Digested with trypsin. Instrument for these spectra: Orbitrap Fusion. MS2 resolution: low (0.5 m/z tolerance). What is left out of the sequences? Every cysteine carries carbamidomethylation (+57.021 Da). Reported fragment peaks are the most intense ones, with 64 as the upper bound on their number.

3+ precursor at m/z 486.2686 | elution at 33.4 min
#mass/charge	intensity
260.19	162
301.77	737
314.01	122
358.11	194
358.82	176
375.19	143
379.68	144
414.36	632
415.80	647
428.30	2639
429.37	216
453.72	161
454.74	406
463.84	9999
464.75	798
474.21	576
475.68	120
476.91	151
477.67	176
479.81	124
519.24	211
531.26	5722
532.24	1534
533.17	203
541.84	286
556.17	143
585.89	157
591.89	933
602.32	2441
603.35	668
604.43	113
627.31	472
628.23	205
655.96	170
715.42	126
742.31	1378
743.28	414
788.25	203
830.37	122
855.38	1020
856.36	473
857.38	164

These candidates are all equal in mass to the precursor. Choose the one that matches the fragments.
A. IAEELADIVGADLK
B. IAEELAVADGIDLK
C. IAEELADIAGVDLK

IAEELADIAGVDLK, candidate C. Number of matched b and y ions: 13 for A, 7 for B and 15 for C.

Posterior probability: 0.99
Peaks accounted for: b9^2+ 463.84, y5 531.26, b8^2+ 428.30, y6 602.32, y5 iso1 532.24, b7 742.31, b8 855.38, y6^2+ 301.77, y6 iso1 603.35, y8^2+ 415.80, y4 474.21, b8 iso1 856.36, b6 627.31, b7 iso1 743.28, b9-H2O^2+ 454.74, b11^2+ 541.84, b6 iso1 628.23, y7 715.42, y8 830.37